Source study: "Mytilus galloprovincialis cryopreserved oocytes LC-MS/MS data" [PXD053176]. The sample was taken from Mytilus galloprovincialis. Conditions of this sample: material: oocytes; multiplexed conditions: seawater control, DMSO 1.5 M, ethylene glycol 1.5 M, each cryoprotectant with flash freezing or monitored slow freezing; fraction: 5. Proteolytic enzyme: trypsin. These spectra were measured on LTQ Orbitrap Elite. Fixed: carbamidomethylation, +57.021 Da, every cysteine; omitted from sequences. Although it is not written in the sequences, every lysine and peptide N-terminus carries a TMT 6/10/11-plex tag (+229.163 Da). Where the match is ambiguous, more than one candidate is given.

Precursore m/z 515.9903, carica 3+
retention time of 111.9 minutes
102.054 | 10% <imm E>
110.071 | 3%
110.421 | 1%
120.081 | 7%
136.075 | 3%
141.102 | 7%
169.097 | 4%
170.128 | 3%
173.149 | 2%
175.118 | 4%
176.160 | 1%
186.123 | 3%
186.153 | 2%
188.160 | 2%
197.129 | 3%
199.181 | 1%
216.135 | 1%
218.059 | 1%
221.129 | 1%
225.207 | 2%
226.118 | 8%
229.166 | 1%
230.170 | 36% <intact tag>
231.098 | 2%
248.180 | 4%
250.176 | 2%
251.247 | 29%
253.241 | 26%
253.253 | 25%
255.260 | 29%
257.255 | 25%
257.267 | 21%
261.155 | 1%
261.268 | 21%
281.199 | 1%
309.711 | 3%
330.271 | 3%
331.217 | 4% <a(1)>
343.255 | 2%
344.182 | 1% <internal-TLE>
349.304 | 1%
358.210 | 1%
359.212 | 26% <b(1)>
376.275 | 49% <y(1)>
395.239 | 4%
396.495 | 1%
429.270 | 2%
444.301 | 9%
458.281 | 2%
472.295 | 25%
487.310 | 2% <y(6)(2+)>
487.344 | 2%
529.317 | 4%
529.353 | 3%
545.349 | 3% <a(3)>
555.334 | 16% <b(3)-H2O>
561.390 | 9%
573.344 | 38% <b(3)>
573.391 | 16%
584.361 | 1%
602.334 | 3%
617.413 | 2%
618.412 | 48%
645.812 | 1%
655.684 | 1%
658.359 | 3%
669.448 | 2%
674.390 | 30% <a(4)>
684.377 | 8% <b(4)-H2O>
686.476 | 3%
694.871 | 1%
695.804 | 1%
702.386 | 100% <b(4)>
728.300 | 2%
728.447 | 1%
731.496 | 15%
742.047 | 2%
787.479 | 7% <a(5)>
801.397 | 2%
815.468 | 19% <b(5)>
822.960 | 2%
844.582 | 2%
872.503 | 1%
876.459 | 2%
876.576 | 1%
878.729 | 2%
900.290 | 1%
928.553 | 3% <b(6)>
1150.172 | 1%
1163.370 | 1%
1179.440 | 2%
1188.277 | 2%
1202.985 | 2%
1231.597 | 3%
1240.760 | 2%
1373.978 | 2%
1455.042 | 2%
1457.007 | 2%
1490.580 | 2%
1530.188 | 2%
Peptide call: ETLEILIEK, probability 85%
Calculated mass: 1544.9431 Da
Precursor mass error: +3.9 ppm
From protein: Fibronectin type-III domain-containing protein (MGAL_10B000940, A0A8B6FD89)
Organism: Mytilus galloprovincialis